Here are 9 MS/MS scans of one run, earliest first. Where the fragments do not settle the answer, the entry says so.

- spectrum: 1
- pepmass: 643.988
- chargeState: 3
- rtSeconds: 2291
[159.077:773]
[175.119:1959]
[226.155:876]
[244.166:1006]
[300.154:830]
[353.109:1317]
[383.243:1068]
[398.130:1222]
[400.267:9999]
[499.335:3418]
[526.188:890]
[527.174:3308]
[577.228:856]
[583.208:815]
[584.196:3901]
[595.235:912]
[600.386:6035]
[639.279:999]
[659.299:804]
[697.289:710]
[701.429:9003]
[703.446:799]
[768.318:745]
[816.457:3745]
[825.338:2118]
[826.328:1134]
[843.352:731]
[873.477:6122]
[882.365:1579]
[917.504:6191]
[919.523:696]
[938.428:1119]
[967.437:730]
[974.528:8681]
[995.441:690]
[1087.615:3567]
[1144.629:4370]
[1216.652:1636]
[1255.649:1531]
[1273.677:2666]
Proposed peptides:
1) QGDNEIEGLTD[Carbamidomethyl]TTVPKR | toss-up, 40%
2) QGDNEIE[Carbamidomethyl]GLTDTTVPKR | long shot, 30%
Measured neutral mass: 1928.942 Da
Peaks accounted for (best match): 175.119 y(1), 400.267 y(3), 499.335 y(4), 600.386 y(5), 701.429 y(6), 873.477 y(7), 974.528 y(8), 1087.615 y(9), 1144.629 y(10), 1273.677 y(11), 843.352 b(8), 383.243 y(3)-17, 1255.649 y(11)-18, 398.130 b(4)-17, 526.188 b(5)-18, 527.174 b(5)-17, 639.279 b(6)-18, 768.318 b(7)-18, 825.338 b(8)-18, 826.328 b(8)-17, 938.428 b(9)-18, 226.155 int PK, 300.154 int IEG

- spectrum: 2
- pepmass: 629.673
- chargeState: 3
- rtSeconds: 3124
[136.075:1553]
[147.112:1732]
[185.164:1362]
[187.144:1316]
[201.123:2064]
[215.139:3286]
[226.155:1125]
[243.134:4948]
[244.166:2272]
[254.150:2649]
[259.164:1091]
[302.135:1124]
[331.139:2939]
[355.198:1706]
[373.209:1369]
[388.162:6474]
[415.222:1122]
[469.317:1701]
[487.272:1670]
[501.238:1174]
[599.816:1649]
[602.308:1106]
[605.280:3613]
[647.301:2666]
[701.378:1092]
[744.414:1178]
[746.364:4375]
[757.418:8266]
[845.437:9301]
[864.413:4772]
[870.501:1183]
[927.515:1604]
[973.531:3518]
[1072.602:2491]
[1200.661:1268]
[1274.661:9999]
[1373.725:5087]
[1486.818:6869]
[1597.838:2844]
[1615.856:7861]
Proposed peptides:
1) GTIEIVSDVKVVEQD[Carbamidomethyl]AK | toss-up, 55%
2) GTIEIVSDVKVVE[Carbamidomethyl]QDAK | long shot, 15%
Measured neutral mass: 1885.997 Da
Peaks accounted for (best match): 147.112 y(1), 647.301 y(5), 746.364 y(6), 845.437 y(7), 973.531 y(8), 487.272 y(8)(2+), 1072.602 y(9), 1274.661 y(11), 1373.725 y(12), 1486.818 y(13), 1615.856 y(14), 201.123 y(2)-17, 1597.838 y(14)-18, 254.150 b(3)-18, 244.166 a(3), 187.144 int TI-28, 215.139 int TI, 243.134 int IE, 302.135 int VSD, 415.222 int IVSD

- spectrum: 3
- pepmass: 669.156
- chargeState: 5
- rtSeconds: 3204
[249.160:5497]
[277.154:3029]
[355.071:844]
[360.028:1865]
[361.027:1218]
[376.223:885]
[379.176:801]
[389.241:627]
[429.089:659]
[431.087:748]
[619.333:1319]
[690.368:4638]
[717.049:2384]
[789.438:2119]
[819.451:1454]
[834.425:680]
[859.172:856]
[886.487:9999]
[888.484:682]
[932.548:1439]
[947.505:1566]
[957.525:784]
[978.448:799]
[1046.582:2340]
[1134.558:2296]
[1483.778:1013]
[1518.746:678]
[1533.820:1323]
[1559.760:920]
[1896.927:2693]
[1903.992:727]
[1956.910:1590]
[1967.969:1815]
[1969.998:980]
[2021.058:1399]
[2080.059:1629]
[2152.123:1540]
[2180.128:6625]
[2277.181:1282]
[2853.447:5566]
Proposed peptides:
1) YIVLASHLGRPN[Deamidated]GERNDKYSLAPVATELEK | toss-up, 55%
2) YIVLASHLGRPNGERN[Deamidated]DKYSLAPVATELEK | long shot, 15%
Measured neutral mass: 3340.744 Da
Peaks accounted for (best match): 389.241 y(3), 619.333 y(5), 690.368 y(6), 789.438 y(7), 886.487 y(8), 957.525 y(9), 2853.447 y(26), 1483.778 y(27)(2+), 277.154 b(2), 376.223 b(3), 1533.820 b(28)(2+), 249.160 a(2)

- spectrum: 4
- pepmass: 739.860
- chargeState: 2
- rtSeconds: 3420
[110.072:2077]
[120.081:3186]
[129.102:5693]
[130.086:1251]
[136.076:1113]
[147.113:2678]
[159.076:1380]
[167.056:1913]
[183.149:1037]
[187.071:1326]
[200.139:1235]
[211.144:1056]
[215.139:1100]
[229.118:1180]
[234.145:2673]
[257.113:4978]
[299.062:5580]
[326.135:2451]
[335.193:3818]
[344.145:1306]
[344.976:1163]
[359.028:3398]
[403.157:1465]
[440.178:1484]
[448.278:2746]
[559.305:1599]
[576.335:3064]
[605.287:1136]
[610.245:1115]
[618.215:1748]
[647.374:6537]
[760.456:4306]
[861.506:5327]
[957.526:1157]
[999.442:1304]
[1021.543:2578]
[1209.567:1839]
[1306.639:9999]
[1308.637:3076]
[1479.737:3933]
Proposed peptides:
1) [Formyl]-EVSNC[Carbamidomethyl]TLAQLTSK | likely, 80%
2) EVS[Formyl]NC[Carbamidomethyl]TLAQLTSK | long shot, 5%
Protein match: Small ribosomal subunit protein eS1 (RPS1, P40910) | Measured neutral mass: 1477.705 Da
Peaks accounted for (best match): 147.113 y(1), 234.145 y(2), 335.193 y(3), 448.278 y(4), 576.335 y(5), 647.374 y(6), 760.456 y(7), 861.506 y(8), 1021.543 y(9), 257.113 b(2), 344.145 b(3), 618.215 b(5), 129.102 y(1)-18, 130.086 y(1)-17, 559.305 y(5)-17, 326.135 b(3)-18, 440.178 b(4)-18, 229.118 a(2), 215.139 int TL

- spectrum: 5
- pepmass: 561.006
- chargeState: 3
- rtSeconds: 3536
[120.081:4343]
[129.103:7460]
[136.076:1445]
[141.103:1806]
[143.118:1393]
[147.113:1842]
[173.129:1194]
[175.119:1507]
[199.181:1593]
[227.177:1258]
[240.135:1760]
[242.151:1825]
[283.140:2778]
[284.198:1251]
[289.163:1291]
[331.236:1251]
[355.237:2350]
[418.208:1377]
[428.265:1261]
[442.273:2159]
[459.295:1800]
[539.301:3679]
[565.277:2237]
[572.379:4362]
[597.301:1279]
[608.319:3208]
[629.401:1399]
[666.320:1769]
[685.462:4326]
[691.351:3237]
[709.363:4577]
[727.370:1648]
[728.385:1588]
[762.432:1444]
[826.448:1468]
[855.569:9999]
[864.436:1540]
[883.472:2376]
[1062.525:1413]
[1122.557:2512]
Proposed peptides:
1) [Carbamidomethyl]-KAPGQSTVGLLIQLAK | toss-up, 45%
2) K[Carbamidomethyl]APGQSTVGLLIQLAK | long shot, 20%
Measured neutral mass: 1679.996 Da
Peaks accounted for (best match): 147.113 y(1), 331.236 y(3), 459.295 y(4), 572.379 y(5), 685.462 y(6), 855.569 y(8), 539.301 b(5), 727.370 b(7), 826.448 b(8), 883.472 b(9), 129.103 y(1)-18, 442.273 y(4)-17, 240.135 b(2)-17, 608.319 b(6)-18, 709.363 b(7)-18, 199.181 int LL-28, 227.177 int LL, 242.151 int IQ, 283.140 int PGQ, 284.198 int GLL, 355.237 int LIQ

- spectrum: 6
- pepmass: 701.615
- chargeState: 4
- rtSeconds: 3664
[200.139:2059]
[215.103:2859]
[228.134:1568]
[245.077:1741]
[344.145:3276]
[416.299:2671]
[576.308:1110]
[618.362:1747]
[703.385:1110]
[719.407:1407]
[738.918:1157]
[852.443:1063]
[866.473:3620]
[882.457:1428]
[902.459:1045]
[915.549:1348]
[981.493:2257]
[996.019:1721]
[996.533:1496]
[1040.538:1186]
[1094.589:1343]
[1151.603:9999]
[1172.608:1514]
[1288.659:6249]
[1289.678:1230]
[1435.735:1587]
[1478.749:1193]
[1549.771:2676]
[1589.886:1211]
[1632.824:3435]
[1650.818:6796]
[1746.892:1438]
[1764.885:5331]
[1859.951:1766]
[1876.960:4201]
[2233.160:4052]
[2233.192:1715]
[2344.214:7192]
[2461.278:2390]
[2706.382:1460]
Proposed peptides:
1) VDEVQGK[Carbamidomethyl]NLLTNFHGLDFTSDKLR | likely, 70%
Measured neutral mass: 2802.431 Da
Peaks accounted for: 416.299 y(3), 618.362 y(5), 719.407 y(6), 866.473 y(7), 981.493 y(8), 1094.589 y(9), 1151.603 y(10), 576.308 y(10)(2+), 1288.659 y(11), 1435.735 y(12), 1549.771 y(13), 1650.818 y(14), 882.457 y(15)(2+), 1876.960 y(16), 996.019 y(17)(2+), 2233.160 y(19), 215.103 b(2), 344.145 b(3), 1040.538 b(9), 200.139 y(3)-17(2+), 1632.824 y(14)-18, 1746.892 y(15)-17, 1859.951 y(16)-17, 2344.214 y(20)-17, 1172.608 y(20)-17(2+), 228.134 int VQ, 245.077 int DE

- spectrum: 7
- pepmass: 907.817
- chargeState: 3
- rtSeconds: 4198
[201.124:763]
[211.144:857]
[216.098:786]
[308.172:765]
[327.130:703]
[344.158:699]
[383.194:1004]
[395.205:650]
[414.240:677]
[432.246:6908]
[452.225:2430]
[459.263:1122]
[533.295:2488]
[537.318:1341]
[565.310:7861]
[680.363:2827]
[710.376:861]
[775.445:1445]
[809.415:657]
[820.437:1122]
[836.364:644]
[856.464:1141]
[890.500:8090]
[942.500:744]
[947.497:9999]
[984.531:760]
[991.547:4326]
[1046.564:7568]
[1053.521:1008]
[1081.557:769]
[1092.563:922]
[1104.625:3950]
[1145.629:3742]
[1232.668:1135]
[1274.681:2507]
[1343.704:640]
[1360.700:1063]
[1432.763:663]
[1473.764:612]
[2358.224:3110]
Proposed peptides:
1) TVH[Carbamidomethyl]GIPIGDVVESQQITPIFTPSTK | likely, 70%
Measured neutral mass: 2720.429 Da
Peaks accounted for: 432.246 y(4), 533.295 y(5), 680.363 y(6), 890.500 y(8), 991.547 y(9), 1104.625 y(10), 201.124 b(2), 395.205 b(3), 452.225 b(4), 565.310 b(5), 775.445 b(7), 947.497 b(9), 1046.564 b(10), 1145.629 b(11), 1274.681 b(12), 809.415 b(15)(2+), 414.240 y(4)-18, 1343.704 b(13)-18, 537.318 a(5), 211.144 int IP, 216.098 int SQ, 344.158 int SQQ, 383.194 int PIGD, 459.263 int TPIF

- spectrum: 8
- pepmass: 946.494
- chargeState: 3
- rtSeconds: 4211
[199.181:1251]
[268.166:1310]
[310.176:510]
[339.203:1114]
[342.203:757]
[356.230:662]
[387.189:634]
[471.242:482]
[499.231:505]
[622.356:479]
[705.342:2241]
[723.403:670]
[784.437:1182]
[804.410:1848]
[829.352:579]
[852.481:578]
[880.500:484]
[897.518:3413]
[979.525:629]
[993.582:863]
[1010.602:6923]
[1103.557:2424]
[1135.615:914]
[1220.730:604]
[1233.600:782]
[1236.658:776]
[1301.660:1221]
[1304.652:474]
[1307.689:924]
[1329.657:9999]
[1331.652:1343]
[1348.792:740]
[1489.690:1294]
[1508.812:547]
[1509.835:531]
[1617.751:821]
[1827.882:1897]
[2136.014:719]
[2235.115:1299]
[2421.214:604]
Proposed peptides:
1) KASLNVGNILPLGAC[Carbamidomethyl]PEGT[Formyl]IVSNVEEK | toss-up, 40%
Measured neutral mass: 2836.460 Da
Peaks accounted for: 705.342 y(6), 804.410 y(7), 1103.557 y(10), 1329.657 y(12), 1489.690 y(13), 1617.751 y(15), 1827.882 y(17), 784.437 b(8), 897.518 b(9), 1010.602 b(10), 1220.730 b(12), 1348.792 b(14), 1508.812 b(15), 387.189 y(3)-18, 2421.214 y(23)-17, 880.500 b(9)-17, 993.582 b(10)-17, 268.166 int PLG, 339.203 int PLGA, 342.203 int T[Formyl]IV, 499.231 int PLGAC[Carbamidomethyl]

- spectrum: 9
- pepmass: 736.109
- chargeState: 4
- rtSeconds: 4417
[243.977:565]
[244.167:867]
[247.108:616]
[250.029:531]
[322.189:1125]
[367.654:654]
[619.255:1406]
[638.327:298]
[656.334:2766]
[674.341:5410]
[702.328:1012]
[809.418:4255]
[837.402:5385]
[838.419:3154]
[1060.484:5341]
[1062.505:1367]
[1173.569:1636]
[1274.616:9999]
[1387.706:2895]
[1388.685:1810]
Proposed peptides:
1) VRTDTTYPAGFMDVITLE[Carbamidomethyl]ATNEHFR | long shot, 20%
2) VRTDTTYPAGFMDVITLEATNEH[Carbamidomethyl]FR | long shot, 10%
3) VRTDTTYPAGFMDVITLEATNE[Carbamidomethyl]HFR | long shot, 5%
Measured neutral mass: 2940.407 Da
Peaks accounted for (best match): 322.189 y(2), 702.328 y(5), 1060.484 y(8), 1173.569 y(9), 1274.616 y(10), 1387.706 y(11), 674.341 b(6), 837.402 b(7), 1062.505 b(10), 656.334 b(6)-18, 809.418 a(7), 619.255 int PAGFMD

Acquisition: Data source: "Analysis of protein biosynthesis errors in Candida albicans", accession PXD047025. This sample is of Candida albicans origin. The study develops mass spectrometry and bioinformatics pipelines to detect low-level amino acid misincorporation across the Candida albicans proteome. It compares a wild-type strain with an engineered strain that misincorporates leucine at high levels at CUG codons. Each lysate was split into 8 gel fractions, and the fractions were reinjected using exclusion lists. Glass-bead lysis, then 12% SDS-PAGE with 8 gel fractions per lane and in-gel tryptic digestion. C18 nanoLC with a 92 min gradient on a Q Exactive, DDA top-10 HCD. Reinjections used exclusion lists of the most abundant peptides. Recorded for this sample: strain: T0; genotype: wild type; material: cells; medium: YPD; time: exponential phase (OD 1.0-1.5). Protein cleavage by trypsin. Acquisition was done on Q Exactive.